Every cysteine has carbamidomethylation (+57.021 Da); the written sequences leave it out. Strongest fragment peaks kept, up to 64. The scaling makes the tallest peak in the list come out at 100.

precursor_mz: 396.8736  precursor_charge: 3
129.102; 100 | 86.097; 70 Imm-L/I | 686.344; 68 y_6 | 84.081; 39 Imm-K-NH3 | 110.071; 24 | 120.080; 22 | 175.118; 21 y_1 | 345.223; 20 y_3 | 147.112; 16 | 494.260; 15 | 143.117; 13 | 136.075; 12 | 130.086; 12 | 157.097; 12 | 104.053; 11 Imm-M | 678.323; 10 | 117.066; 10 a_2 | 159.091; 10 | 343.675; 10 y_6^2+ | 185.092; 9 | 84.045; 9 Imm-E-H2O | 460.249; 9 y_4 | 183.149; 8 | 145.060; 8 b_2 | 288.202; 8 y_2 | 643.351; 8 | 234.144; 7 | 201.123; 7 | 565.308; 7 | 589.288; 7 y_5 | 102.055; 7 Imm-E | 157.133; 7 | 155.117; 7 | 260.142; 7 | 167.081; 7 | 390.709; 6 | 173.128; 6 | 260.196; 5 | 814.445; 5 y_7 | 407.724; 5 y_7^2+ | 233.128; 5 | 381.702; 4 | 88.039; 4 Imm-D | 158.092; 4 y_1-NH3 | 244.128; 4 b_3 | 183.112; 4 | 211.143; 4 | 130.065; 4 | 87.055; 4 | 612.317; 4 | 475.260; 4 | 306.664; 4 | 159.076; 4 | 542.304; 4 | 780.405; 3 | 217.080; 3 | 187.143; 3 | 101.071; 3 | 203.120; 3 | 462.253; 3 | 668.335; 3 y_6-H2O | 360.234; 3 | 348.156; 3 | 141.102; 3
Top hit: SGVMKPEDGLR
Conf.: 0.99
Intensity explained: 44%; From protein: EPS8 (MEDL_2299, A0A8S3PRT9); Protein positions: 89-99; Taxon: Mytilus edulis; Observed mass: 1187.599 Da; Stretches of unproven order: S1-G2

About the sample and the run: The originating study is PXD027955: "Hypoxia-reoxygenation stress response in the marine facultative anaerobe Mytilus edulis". Organism: Mytilus edulis. Conditions of this sample: material: digestive gland mitochondria; extract: phosphoprotein enrichment; treatment: normoxic control. Protease: trypsin. Acquisition instrument: Q Exactive.